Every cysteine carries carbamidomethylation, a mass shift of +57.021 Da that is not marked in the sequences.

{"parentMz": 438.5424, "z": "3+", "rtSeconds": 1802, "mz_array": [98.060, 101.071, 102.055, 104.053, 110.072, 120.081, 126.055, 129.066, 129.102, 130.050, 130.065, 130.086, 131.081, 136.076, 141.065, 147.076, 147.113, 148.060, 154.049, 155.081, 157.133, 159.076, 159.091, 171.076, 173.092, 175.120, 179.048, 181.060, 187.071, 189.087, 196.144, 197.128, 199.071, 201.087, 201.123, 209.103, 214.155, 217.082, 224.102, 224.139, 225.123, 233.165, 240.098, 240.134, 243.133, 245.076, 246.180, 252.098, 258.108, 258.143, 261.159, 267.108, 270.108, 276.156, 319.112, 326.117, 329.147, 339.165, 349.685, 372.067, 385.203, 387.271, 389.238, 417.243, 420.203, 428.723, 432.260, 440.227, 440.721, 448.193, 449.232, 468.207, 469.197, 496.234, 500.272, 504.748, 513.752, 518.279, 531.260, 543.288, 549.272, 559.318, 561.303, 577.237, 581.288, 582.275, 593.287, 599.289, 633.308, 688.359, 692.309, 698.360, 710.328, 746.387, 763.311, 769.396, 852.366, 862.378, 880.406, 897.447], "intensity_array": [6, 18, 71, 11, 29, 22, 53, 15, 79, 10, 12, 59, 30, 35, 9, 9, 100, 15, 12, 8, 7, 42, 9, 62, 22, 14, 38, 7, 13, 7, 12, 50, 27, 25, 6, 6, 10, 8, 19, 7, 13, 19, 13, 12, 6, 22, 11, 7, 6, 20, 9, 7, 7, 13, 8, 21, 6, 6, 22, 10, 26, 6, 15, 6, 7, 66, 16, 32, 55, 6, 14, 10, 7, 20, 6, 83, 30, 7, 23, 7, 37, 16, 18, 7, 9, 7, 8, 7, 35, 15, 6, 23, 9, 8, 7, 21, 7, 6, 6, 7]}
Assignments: imm Q = 101.071, a1 = 102.055, imm H = 110.072, y1-H2O = 129.102, y1-NH3 = 130.086, y1 = 147.113, imm W = 159.091, a2 = 189.087, b2-H2O = 199.071, b2 = 217.082, y2 = 246.180, b3-H2O = 270.108, int(AEQ) = 329.147, y5²⁺ = 349.685, y6²⁺ = 385.203, y3 = 432.260, y7-H2O²⁺ = 440.227, y7-NH3²⁺ = 440.721, y7²⁺ = 449.232, y8-H2O²⁺ = 504.748, y8²⁺ = 513.752, y4-H2O = 543.288, y9²⁺ = 549.272, y4 = 561.303, y5 = 698.360, y6 = 769.396
Ranked matches:
- ESAEQAHEWVK - 0.99
Calculated monoisotopic mass: 1312.6048 Da
Precursor mass error: +0.4 ppm
Share of listed intensity explained: 42%
Bonds covered: 9 of 10
Stretches of unproven order: E1-S2

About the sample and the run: organism=Homo sapiens. Recorded for this sample: material: peripheral blood mononuclear cell nuclear extract; treatment: none (nuclear proteome); extract: nuclear extract, FASP digest; method: label-free, SAX fractionation; fraction: SAX pH 6. Fragmentation by HCD.